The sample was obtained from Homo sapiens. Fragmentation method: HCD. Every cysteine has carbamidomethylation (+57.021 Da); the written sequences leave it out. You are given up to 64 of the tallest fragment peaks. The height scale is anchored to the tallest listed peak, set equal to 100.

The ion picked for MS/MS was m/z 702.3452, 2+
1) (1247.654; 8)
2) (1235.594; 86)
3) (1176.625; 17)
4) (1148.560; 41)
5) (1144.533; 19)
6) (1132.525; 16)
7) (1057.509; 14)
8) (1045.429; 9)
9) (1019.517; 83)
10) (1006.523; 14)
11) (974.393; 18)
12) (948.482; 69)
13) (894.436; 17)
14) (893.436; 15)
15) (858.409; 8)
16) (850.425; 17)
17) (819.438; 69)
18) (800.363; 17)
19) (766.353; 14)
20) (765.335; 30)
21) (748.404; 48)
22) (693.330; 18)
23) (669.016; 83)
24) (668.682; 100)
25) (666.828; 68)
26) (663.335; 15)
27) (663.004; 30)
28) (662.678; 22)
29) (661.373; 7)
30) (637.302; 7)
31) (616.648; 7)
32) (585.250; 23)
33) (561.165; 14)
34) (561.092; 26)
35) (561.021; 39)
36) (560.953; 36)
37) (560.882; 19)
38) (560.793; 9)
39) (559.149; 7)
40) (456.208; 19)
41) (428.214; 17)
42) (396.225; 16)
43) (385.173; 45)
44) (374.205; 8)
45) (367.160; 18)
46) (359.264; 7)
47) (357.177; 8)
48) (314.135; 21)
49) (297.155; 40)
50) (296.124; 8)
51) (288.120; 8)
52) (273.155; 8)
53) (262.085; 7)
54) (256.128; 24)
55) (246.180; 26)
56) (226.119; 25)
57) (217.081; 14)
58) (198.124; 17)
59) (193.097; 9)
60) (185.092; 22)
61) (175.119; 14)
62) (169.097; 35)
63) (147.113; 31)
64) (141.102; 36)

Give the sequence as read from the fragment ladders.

Precursor: m/z 702.3452; charge: 2+; neutral mass: 1402.676 Da.

y ladder from the C-terminus, baseline water + proton = 19.018:
y1 147.113: +128.095 = K
y2 246.180: +99.067 = V
y3 359.264: +113.084 = L/I
y? 661.373: +302.109 = a gap of unknown composition
y? 748.404: +87.031 = S
y? 819.438: +71.034 = A
y? 948.482: +129.044 = E
y? 1019.517: +71.035 = A
y? 1148.560: +129.043 = E
y? 1235.594: +87.034 = S
Taking the last y ion from MH+ leaves 168.09 = tentatively A + P, order unknown

Stepping through the b ions from the N-terminus, beginning from a proton (1.007):
b2 169.097: +168.090 = tentatively A + P, order unknown
b3 256.128: +87.031 = S
b4 385.173: +129.045 = E
b5 456.208: +71.035 = A
b6 585.250: +129.042 = E
b? 974.393: +389.143 = a gap of unknown composition
b? 1045.429: +71.036 = A
Spacing between the final b ion and MH+ minus water: 340.24 = a gap of unknown composition

From b 974.393, y 661.373 and the neutral mass: 231.08 = tentatively A + C(+57.02), order unknown

That gives <gap 168.090>SEAEAS<gap 231.08>ALVK; these steps do not settle the rest. Each L may be isoleucine.

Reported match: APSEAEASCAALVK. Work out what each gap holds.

168.090 = AP (calculated 168.090)
231.08 = C[+57.0215]A (calculated 231.068)
The peptide's calculated mass is 1402.676 Da.

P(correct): 99%
Peak annotations: 147.113 (y1), 246.180 (y2), 359.264 (y3), 661.373 (y6), 748.404 (y7), 819.438 (y8), 948.482 (y9), 1019.517 (y10), 1148.560 (y11), 1235.594 (y12), 666.828 (y13^2), 169.097 (b2), 256.128 (b3), 385.173 (b4), 456.208 (b5), 585.250 (b6), 974.393 (b10), 1045.429 (b11), 367.160 (b4-18), 141.102 (a2), 357.177 (a4), 428.214 (a5), 185.092 (int PS), 217.081 (int SE), 288.120 (int SEA), 296.124 (int PSE-18), 314.135 (int PSE)